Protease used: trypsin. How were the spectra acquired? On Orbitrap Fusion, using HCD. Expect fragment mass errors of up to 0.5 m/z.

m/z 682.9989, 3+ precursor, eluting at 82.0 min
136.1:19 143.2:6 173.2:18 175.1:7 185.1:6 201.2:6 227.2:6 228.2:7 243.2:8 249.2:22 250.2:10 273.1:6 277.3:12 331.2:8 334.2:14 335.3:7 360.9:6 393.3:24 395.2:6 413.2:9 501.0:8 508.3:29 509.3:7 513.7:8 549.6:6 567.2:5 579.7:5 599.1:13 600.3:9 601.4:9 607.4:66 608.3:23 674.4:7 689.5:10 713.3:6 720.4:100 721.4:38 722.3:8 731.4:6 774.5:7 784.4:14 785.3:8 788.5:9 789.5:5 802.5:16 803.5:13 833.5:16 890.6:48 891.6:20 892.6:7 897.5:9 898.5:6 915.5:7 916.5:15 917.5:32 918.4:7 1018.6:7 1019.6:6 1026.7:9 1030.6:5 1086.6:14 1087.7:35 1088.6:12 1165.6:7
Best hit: GGGTGTN(+0.98)GQALNQGIIVDMSR
Match confidence: 95%
Also possible: GGGTGTNGQ(+0.98)ALNQGIIVDMSR [5%]
Modifications: deamidation on N7
Molecular formula: C82H139N27O32S
Theoretical neutral mass: 2045.9800 Da
Error: -2.5 ppm
Intensity explained: 53%
Cleavages seen: 12 of 20
Order not fixed by the main ion series: G1-T4, G5-Q9, M19-S20
Assignments under the best match: 175.1 -> y1; 273.1 -> b4; 360.9 -> y6²⁺; 393.3 -> y3; 413.2 -> b6-H2O; 508.3 -> y4; 509.3 -> y4 isotope; 599.1 -> b14-H2O²⁺; 607.4 -> y5; 608.3 -> y5 isotope; 713.3 -> b9-H2O; 720.4 -> y6; 721.4 -> y6 isotope; 731.4 -> b9; 784.4 -> b10-H2O; 785.3 -> b10-H2O isotope; 802.5 -> b10; 833.5 -> y7; 890.6 -> y8; 891.6 -> y8 isotope; 897.5 -> b11-H2O; 915.5 -> b11; 1018.6 -> y9